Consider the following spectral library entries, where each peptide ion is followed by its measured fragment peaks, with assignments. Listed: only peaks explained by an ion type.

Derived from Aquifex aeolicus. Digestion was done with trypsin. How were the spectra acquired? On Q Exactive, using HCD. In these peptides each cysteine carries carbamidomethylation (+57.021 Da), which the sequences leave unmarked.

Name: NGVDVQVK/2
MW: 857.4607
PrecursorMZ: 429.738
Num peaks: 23
157.097 34 int GV
172.072 366 b2
187.108 64 int VD-CO
200.140 36 int VQ-CO
215.103 55 int VD
228.134 93 int VQ
228.170 28 y2-H2O
246.181 226 y2
253.129 29 b3-H2O
254.113 96 b3-NH3
271.140 160 b3
343.161 223 int DVQ
356.229 88 y3-H2O
357.212 114 y3-NH3
374.240 146 y3
420.732 59 prec-H2O^2
442.231 71 int VDVQ
473.308 209 y4
570.323 27 y5-H2O
571.312 29 y5-NH3
588.336 999 y5
687.404 137 y6
744.425 235 y7
Assignment confidence: 0.99